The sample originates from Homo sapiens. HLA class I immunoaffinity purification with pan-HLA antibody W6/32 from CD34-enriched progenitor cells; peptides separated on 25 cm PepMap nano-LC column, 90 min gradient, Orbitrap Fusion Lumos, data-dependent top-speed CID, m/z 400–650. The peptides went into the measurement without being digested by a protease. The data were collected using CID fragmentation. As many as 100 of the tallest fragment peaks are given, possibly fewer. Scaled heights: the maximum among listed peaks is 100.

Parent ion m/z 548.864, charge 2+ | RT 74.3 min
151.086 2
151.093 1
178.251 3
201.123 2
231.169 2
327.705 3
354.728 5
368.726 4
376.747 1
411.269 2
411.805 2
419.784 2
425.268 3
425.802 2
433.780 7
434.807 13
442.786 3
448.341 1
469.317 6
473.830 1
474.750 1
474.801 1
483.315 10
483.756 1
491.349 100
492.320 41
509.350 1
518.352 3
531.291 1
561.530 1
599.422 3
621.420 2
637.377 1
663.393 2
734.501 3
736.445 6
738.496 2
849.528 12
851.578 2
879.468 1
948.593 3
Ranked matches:
  DLLRRVLVL (weak)
  DILRRVLVL (very weak)
Annotation for the first candidate: 201.123 -> a2 | 231.169 -> y2 | 327.705 -> b5^2+ | 368.726 -> b6-NH3^2+ | 425.268 -> b7-NH3^2+ | 433.780 -> b7^2+ | 434.807 -> y7^2+ | 474.801 -> b8-NH3^2+ | 483.315 -> b8^2+ | 491.349 -> y8^2+ | 599.422 -> y5 | 637.377 -> b5-NH3 | 736.445 -> b6-NH3 | 738.496 -> y6-NH3 | 849.528 -> b7-NH3 | 851.578 -> y7-NH3 | 948.593 -> b8-NH3